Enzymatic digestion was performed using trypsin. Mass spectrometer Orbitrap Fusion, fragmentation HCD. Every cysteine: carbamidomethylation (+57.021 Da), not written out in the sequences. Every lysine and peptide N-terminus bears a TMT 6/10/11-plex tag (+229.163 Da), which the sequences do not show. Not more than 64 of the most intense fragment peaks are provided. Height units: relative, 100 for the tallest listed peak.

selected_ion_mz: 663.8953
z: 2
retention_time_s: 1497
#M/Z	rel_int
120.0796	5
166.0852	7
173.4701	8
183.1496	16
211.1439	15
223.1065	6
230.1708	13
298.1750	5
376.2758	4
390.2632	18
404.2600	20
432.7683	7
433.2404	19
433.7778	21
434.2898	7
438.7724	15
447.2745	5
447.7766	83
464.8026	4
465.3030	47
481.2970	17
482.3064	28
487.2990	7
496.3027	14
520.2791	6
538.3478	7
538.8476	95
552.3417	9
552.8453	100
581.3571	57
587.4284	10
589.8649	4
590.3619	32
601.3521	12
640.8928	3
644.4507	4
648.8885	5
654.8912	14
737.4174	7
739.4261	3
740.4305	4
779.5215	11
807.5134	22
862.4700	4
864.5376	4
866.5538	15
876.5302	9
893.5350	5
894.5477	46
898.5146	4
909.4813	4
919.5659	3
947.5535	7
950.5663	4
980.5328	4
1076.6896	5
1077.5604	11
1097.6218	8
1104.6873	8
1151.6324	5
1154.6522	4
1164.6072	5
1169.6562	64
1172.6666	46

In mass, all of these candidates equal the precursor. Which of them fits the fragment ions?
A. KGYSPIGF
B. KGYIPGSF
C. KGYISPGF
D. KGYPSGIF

Final answer: A, KGYSPIGF. Matches (b and y ions) = 13 for A, 6 for B, 9 for C and 7 for D.

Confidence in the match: very high
Fragment annotation: 166.0852 -> y1; 223.1065 -> y2; 433.2404 -> y4; 520.2791 -> y5; 587.4284 -> b1; 644.4507 -> b2; 807.5134 -> b3; 894.5477 -> b4; 447.7766 -> b4++; 496.3027 -> b5++; 1104.6873 -> b6; 552.8453 -> b6++; 581.3571 -> b7++; 876.5302 -> b4-H2O; 438.7724 -> b4-H2O++; 487.2990 -> b5-H2O++; 779.5215 -> a3; 866.5538 -> a4; 1076.6896 -> a6; 654.8912 -> precursor-H2O++; 183.1496 -> int PI-CO; 211.1439 -> int PI; 298.1750 -> int SPI; 120.0796 -> imm. F; 230.1708 -> whole tag